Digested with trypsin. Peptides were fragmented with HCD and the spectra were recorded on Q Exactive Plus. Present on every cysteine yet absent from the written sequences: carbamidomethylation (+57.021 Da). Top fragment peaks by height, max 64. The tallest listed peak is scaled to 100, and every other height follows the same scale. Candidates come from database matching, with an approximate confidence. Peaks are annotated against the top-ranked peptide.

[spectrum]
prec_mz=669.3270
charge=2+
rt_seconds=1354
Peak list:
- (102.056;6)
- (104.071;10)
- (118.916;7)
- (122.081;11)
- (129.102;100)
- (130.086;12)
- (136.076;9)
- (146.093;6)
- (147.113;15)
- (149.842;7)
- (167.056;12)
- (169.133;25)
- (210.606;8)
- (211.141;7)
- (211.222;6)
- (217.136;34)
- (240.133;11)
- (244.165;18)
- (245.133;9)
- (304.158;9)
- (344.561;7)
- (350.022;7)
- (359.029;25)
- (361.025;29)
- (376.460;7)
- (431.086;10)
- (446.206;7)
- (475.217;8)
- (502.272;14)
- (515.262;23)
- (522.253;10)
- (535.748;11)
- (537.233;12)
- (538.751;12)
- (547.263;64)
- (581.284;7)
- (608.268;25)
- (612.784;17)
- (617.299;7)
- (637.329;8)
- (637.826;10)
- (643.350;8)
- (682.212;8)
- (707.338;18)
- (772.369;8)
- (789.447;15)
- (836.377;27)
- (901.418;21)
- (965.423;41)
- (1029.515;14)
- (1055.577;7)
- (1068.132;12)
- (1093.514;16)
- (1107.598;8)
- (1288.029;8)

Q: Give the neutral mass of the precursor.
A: 1336.639 Da, i.e. (m/z − 1.00728) × 2.

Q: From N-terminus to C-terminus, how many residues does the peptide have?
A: The peptide is 11 residues long.

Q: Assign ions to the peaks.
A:
y1-H2O 129.102
y9++ 547.263
y8 965.423
a2 217.136
y7 836.377
y5 608.268
y9-CH4SO++ 515.262
y6 707.338
y10++ 612.784
y9 1093.514
y1 147.113
b4 502.272
y9-CH4SO 1029.515
y4 537.233
y9-NH3++ 538.751
y1-NH3 130.086
parent-CH4SO++ 13C 637.826
b2 245.133
parent-CH4SO++ 637.329
Imm-E 102.056

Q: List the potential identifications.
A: LMKEEVANM(+15.99)EK (prob. 99%)

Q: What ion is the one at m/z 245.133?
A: The ion observed at m/z 245.133 is b2. It represents the first 2 residues (LM), charge 1+.

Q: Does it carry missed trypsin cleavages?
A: The enzyme failed to cut after K3, giving a count of 1.

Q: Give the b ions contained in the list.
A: b2 and b4.